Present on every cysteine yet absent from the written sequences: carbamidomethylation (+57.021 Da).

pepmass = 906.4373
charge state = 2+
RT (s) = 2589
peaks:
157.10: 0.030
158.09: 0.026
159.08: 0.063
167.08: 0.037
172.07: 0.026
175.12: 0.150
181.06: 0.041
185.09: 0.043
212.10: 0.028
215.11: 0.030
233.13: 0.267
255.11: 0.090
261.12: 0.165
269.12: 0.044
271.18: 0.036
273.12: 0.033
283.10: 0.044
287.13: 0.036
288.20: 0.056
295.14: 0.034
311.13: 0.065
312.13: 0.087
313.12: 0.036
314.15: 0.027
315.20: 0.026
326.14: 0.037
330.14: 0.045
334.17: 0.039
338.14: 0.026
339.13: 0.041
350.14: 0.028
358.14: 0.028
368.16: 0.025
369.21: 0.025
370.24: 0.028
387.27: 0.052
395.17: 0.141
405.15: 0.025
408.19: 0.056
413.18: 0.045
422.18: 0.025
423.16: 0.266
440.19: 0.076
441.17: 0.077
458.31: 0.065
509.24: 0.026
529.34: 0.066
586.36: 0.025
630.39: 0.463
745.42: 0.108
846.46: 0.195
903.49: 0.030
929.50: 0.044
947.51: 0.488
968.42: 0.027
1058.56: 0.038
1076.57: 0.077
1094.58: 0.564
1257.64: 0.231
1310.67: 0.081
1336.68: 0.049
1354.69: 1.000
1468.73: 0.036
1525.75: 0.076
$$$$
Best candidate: GAGTGNPYFTTDTAAVLR
Probability: 0.90
Formula: C79H122N22O27; Monoisotopic mass: 1810.8850 Da; Precursor error: -13.8 ppm; Explained intensity: 77%; Backbone bonds with an ion: 14 of 17; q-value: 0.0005; Protein match: Uridylate kinase (pyrH, A5FMF5); Precursor neutral mass: 1810.860 Da; Termini: one end was not made by the enzyme
Assigned peaks:
m/z 175.12: y1
m/z 288.20: y2
m/z 387.27: y3
m/z 458.31: y4
m/z 529.34: y5
m/z 630.39: y6
m/z 745.42: y7
m/z 846.46: y8
m/z 947.51: y9
m/z 1094.58: y10
m/z 1257.64: y11
m/z 1354.69: y12
m/z 1468.73: y13
m/z 1525.75: y14
m/z 287.13: b4
m/z 271.18: y2-NH3
m/z 370.24: y3-NH3
m/z 929.50: y9-H2O
m/z 1076.57: y10-H2O
m/z 1336.68: y12-H2O
m/z 269.12: b4-H2O
m/z 326.14: b5-H2O
m/z 440.19: b6-H2O
m/z 441.17: b6-NH3
m/z 158.09: a3
m/z 159.08: internal-GT
m/z 172.07: internal-GN
m/z 212.10: internal-NP
m/z 233.13: internal-PY-CO
m/z 255.11: internal-TGN-H2O
m/z 261.12: internal-PY
m/z 273.12: internal-TGN
m/z 330.14: internal-GTGN
m/z 408.19: internal-PYF
m/z 509.24: internal-PYFT

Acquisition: The sample was obtained from Flavobacterium johnsoniae UW101. Sample conditions: strain: UW101; material: soluble fraction; extract: SDS-PAGE gel bands, trypsin digest. The proteins were cleaved with trypsin. Spectra from Orbitrap Fusion Lumos.